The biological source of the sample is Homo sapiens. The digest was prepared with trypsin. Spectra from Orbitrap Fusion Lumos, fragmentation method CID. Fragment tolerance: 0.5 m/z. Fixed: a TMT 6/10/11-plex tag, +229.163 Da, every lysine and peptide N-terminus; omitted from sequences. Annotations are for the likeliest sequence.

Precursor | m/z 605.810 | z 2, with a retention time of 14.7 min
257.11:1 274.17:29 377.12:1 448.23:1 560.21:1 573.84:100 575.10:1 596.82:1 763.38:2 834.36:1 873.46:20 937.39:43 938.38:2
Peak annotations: y2-NH3 (257.11) | y2 (274.17) | b2 (448.23) | y7 (763.38) | b7 (937.39) | b7 13C (938.38)
Best match: M(+15.99)APGYGDVR (fairly confident)
Mods: oxidation on M1; Molecular formula: C49[13C]4H84N13[15N]O16S; Bonds covered: 2 of 8; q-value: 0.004; Organism: Homo sapiens; Residues the ladder does not order: M1-A2, P3-D7, V8-R9